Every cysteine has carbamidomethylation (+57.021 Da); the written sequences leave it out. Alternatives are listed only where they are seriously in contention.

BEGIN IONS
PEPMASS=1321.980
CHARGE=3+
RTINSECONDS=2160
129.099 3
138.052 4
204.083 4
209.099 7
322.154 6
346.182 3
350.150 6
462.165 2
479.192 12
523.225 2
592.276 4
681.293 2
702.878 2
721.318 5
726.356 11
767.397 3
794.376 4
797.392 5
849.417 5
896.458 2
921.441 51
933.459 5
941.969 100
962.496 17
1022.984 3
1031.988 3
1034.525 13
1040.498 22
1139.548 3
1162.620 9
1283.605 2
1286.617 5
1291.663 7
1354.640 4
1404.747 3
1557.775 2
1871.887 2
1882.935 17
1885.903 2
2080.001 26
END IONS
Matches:
* (carb)-SCNISNAFSHVNIKLRAHGQESAIFNEVAPGYFSR - 60%
Precursor neutral mass: 3962.918 Da
Labelled peaks: 726.356 (y6), 797.392 (y7), 896.458 (y8), 1139.548 (y10), 1286.617 (y11), 1557.775 (y14), 1871.887 (y17), 2080.001 (y19), 1040.498 (y19++), 1031.988 (y19-NH3++)

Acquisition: The biological material was derived from Homo sapiens. The technique used to fragment the peptides was HCD.